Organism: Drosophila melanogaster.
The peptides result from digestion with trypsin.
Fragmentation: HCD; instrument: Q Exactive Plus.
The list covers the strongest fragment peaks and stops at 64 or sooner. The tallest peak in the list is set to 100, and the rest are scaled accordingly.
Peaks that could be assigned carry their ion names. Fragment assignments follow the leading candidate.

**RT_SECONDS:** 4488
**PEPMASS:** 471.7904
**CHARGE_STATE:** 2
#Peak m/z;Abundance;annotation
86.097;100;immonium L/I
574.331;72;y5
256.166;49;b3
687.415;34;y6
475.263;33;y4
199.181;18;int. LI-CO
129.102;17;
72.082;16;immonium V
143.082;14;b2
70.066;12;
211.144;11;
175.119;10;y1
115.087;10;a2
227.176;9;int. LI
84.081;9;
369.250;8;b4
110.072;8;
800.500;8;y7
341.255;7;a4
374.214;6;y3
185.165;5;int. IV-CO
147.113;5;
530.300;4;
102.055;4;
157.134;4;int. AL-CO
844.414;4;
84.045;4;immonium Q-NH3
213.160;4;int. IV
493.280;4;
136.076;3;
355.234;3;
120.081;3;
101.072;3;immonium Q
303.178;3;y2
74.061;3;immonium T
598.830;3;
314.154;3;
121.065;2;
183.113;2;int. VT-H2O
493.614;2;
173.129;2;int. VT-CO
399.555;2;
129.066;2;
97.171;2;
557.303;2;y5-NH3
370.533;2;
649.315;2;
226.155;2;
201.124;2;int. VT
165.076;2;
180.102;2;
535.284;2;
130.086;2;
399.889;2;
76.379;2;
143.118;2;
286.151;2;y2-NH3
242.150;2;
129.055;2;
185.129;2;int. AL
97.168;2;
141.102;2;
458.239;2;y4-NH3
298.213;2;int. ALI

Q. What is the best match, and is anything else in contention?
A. AALIVTAQR [confident, 99%]